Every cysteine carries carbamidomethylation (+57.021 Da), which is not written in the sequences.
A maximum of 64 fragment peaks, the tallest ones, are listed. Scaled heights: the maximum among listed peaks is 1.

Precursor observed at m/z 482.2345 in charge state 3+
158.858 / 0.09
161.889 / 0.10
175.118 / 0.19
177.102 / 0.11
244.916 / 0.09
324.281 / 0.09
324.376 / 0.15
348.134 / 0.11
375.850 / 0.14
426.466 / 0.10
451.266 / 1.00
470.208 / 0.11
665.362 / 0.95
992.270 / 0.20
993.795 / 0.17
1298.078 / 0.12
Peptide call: MSFSQAQDVYLR
ID confidence: 90%
Modified residues: none; Chemical formula: C63H97N17O20S; Monoisotopic mass: 1443.6816 Da; Precursor mass error: +0.0 ppm; Explained intensity: 61%; Bond coverage: 3 of 11; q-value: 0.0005; Protein match: rRNA-processing protein FYV7 (CELE_F10E9.11, Q95QL6); Position in protein: 29-40; Protein's organism: Caenorhabditis elegans; Precursor neutral mass: 1443.682 Da
Ions assigned:
  175.118 y1
  348.134 b3-H2O
  451.266 y3
  665.362 y5

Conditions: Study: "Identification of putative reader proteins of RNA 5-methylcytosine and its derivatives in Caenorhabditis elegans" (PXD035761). Sampled organism(s): Caenorhabditis elegans. Sample details: material: whole worm lysate, RNA bait pulldown; time: gravid adult; medium: NGM plates with E. coli HB101. Proteolysis: trypsin. Run on Q Exactive. The peak lists were processed by MaxQuant, which moves fragments of known charge to their 1+ m/z.